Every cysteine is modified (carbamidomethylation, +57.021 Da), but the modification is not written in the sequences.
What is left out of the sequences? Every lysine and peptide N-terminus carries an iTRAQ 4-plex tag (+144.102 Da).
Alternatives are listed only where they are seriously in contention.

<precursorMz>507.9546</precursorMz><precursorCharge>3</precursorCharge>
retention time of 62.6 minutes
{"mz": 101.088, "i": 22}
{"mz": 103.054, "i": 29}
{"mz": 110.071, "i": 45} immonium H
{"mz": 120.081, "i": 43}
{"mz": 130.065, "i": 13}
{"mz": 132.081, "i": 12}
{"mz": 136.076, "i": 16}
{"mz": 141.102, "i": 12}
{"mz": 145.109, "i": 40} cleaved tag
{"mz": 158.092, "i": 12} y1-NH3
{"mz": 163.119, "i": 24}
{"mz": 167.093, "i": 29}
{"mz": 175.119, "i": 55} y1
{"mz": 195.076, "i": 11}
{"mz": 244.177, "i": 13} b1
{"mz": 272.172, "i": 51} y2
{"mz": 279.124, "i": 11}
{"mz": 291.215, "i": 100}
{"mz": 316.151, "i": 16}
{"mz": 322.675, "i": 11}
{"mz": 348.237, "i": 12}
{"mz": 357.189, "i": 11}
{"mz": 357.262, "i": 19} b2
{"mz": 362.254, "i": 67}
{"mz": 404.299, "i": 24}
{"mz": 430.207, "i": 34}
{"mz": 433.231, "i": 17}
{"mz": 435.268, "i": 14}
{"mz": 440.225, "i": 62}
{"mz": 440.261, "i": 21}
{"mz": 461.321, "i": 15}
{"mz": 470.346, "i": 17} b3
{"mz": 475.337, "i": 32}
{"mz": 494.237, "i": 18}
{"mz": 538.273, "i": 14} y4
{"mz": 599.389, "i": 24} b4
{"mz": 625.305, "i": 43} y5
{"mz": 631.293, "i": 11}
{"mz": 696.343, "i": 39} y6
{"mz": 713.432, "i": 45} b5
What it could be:
#1 VILENIASHEPR [99%]
Theoretical neutral mass: 1520.8433 Da
Precursor mass error: -0.9 ppm
Intensity explained: 38%
Bonds covered: 10 of 11
Source protein: Spectrin alpha chain, erythrocytic 1 (SPTA1, P02549)
Residues: 837-848
Taxon: Homo sapiens
Residues the ladder does not order: H9-E10

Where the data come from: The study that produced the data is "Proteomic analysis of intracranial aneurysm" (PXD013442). The sample analysed here came from Homo sapiens. Digestion was done with trypsin. Acquired on LTQ Orbitrap with HCD.